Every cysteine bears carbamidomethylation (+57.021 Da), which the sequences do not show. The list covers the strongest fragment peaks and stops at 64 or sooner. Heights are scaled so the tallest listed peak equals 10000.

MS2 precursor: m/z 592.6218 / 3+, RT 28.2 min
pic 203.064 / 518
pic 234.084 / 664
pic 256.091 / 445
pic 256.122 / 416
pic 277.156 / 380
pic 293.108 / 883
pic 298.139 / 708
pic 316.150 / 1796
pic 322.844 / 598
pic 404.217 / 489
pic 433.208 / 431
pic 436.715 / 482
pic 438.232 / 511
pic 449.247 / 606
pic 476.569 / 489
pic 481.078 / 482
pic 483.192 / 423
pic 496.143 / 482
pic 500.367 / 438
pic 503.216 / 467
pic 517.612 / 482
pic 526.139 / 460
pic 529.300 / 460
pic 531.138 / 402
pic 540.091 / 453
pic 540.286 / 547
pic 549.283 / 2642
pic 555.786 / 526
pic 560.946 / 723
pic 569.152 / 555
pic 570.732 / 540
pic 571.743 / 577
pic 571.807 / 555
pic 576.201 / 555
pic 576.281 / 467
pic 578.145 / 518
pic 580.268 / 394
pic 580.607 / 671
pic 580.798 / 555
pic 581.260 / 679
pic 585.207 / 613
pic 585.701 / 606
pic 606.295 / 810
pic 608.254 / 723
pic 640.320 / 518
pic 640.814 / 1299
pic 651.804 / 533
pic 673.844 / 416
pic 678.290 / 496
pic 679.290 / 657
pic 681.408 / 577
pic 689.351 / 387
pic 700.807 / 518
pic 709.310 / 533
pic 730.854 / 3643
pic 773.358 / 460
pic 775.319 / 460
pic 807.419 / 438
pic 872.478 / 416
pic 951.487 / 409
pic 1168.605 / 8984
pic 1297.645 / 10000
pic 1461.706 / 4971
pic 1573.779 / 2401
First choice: DSLYEAMAATGHRPTR (90%)
Mods: none
Chemical formula: C74H118N24O25S
Calculated monoisotopic mass: 1774.8421 Da
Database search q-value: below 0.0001
Source protein: GntR-family transcriptional regulator (CCNA_00570, A0A0H3C5S5)
Location: 223-238
Residues whose order the peaks leave open: D1-S2, M7-R16
Fragment annotation:
pic 203.064 / 518 [b2]
pic 234.084 / 664 [?]
pic 256.091 / 445 [?]
pic 256.122 / 416 [?]
pic 277.156 / 380 [internal LY]
pic 293.108 / 883 [?]
pic 298.139 / 708 [b3-H2O]
pic 316.150 / 1796 [b3]
pic 322.844 / 598 [?]
pic 404.217 / 489 [y7-NH3²⁺]
pic 433.208 / 431 [?]
pic 436.715 / 482 [?]
pic 438.232 / 511 [?]
pic 449.247 / 606 [?]
pic 476.569 / 489 [?]
pic 481.078 / 482 [?]
pic 483.192 / 423 [?]
pic 496.143 / 482 [?]
pic 500.367 / 438 [?]
pic 503.216 / 467 [?]
pic 517.612 / 482 [?]
pic 526.139 / 460 [?]
pic 529.300 / 460 [?]
pic 531.138 / 402 [?]
pic 540.091 / 453 [?]
pic 540.286 / 547 [?]
pic 549.283 / 2642 [y10²⁺]
pic 555.786 / 526 [?]
pic 560.946 / 723 [?]
pic 569.152 / 555 [?]
pic 570.732 / 540 [?]
pic 571.743 / 577 [?]
pic 571.807 / 555 [?]
pic 576.201 / 555 [?]
pic 576.281 / 467 [?]
pic 578.145 / 518 [?]
pic 580.268 / 394 [?]
pic 580.607 / 671 [?]
pic 580.798 / 555 [?]
pic 581.260 / 679 [?]
pic 585.207 / 613 [?]
pic 585.701 / 606 [?]
pic 606.295 / 810 [?]
pic 608.254 / 723 [b5]
pic 640.320 / 518 [y12-H2O²⁺]
pic 640.814 / 1299 [y12-NH3²⁺]
pic 651.804 / 533 [?]
pic 673.844 / 416 [?]
pic 678.290 / 496 [?]
pic 679.290 / 657 [b6]
pic 681.408 / 577 [?]
pic 689.351 / 387 [?]
pic 700.807 / 518 [?]
pic 709.310 / 533 [?]
pic 730.854 / 3643 [y13²⁺]
pic 773.358 / 460 [?]
pic 775.319 / 460 [?]
pic 807.419 / 438 [y7-NH3]
pic 872.478 / 416 [?]
pic 951.487 / 409 [?]
pic 1168.605 / 8984 [y11]
pic 1297.645 / 10000 [y12]
pic 1461.706 / 4971 [?]
pic 1573.779 / 2401 [y14]

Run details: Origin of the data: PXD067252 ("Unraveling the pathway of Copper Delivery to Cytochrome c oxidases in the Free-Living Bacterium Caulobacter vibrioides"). Source organism: Caulobacter vibrioides NA1000. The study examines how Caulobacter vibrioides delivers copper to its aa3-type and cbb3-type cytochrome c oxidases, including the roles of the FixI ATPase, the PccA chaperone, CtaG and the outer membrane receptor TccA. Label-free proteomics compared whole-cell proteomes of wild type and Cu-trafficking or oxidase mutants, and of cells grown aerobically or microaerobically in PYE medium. Sample details: strain: NA1000; material: whole cells. Protease used: trypsin. MS used: timsTOF Pro.